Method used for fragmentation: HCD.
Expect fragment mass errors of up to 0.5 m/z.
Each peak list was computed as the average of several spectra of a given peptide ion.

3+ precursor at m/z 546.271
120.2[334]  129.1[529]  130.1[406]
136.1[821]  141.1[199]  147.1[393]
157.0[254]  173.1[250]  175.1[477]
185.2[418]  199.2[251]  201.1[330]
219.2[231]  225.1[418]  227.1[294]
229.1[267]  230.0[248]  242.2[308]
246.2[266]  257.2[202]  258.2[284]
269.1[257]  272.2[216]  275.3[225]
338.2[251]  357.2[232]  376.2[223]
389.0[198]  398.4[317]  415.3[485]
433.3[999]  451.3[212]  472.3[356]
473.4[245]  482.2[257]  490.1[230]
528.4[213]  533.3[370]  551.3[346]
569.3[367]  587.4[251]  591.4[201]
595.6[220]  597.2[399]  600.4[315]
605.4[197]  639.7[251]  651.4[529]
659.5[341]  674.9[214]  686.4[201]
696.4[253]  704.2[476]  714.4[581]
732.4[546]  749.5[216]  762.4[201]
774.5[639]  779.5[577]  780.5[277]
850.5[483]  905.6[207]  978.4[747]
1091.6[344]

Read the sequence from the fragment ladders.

A neutral mass of 1635.791 Da follows from the precursor at m/z 546.271 with charge 3+.

y ions: C-terminus first, starting mass water plus a proton (19.018):
y1 147.1: +128.1 = K/Q
y2 275.3: +128.2 = K/Q
y3 376.2: +100.9 = T
y4 433.3: +57.1 = G
y6 659.5: +226.2 = a gap consistent with E + P, or L/I + L/I
y7 774.5: +115.0 = D
y8 905.6: +131.1 = M
What remains between the final y ion and the whole peptide (MH+)? 731.2 = a gap, not read here

b series read N-terminus first; origin at a proton (1.007):
b2 225.1: +224.1 = a gap consistent with H + S
b3 338.2: +113.1 = L/I
b5 482.2: +144.0 = a gap consistent with G + S
b6 569.3: +87.1 = S
b7 732.4: +163.1 = Y
b9 978.4: +246.0 = a gap consistent with D + M, or F + V, or M(+15.99) + V
b10 1091.6: +113.2 = L/I

Across the two ladders, b 1091.6 to the complement of y 433.3: 112.9 = L/I

That gives [224.1]L[144.0]SYMDLLGT(K/Q)(K/Q); these steps do not settle the rest. Leu and Ile weigh the same, so both are written L.

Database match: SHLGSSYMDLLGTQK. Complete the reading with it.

224.1 Da is SH, whose residues add up to 224.091.
144.0 Da is GS, whose residues add up to 144.053.
Total: 1635.793 Da calculated, 1635.791 Da from the precursor.

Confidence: near certain, 99%
Peaks accounted for:
m/z 147.1: y1
m/z 275.3: y2
m/z 376.2: y3
m/z 433.3: y4
m/z 659.5: y6
m/z 774.5: y7
m/z 905.6: y8
m/z 225.1: b2
m/z 338.2: b3
m/z 482.2: b5
m/z 569.3: b6
m/z 732.4: b7
m/z 978.4: b9
m/z 490.1: b9++
m/z 1091.6: b10
m/z 129.1: y1-H2O
m/z 257.2: y2-H2O
m/z 258.2: y2-NH3
m/z 528.4: y5-H2O
m/z 551.3: b6-H2O
m/z 136.1: Imm-Y